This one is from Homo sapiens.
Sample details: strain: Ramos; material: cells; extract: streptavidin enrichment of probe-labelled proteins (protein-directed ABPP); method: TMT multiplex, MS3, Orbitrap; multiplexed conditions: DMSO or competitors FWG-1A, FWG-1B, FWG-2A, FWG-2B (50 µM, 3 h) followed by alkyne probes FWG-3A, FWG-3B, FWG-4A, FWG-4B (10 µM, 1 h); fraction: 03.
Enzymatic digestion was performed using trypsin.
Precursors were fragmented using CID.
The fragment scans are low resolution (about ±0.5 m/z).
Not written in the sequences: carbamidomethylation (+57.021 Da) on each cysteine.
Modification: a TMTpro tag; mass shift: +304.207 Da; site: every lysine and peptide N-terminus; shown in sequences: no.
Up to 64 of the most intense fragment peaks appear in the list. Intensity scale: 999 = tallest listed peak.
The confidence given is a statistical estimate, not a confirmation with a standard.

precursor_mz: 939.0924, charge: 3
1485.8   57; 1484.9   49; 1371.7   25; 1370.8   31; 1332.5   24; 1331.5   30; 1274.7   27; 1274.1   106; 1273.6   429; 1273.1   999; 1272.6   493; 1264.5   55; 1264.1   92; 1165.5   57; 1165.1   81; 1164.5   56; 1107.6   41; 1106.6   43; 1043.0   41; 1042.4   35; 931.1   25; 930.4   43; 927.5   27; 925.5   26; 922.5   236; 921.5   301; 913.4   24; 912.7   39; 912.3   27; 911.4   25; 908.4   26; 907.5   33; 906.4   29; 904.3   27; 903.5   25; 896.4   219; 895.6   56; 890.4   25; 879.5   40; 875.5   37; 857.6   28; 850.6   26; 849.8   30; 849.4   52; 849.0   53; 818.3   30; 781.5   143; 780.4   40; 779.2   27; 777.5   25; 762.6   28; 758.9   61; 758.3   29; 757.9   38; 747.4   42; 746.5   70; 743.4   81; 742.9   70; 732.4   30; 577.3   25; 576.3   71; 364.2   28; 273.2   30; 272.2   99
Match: RVSVCAETYNPDEEEEDTDPR
Match probability: 99%
Not ruled out: none found
Mods: only the fixed ones | Formula: C109[13C]7H180N30[15N]2O47S | Theoretical neutral mass: 2814.2575 Da | Error: -0.8 ppm | Bonds covered: 9 of 20 | Taxon: Homo sapiens | Precursor neutral mass: 2814.255 Da | Order not shown by the fragments: R1-V4, A6-E7, T8-Y9, P11-D12, E16-D17, T18-D19, P20-R21
Annotation:
- 272.2: y2
- 732.4: y6
- 742.9: b10++
- 746.5: b4
- 747.4: b4 13C
- 849.0: b12++
- 906.4: b5
- 1106.6: b7
- 1164.5: b17++
- 1272.6: b19++
- 1331.5: y11
- 1332.5: y11 13C
- 1370.8: b9
- 1371.7: b9 13C
- 1484.9: b10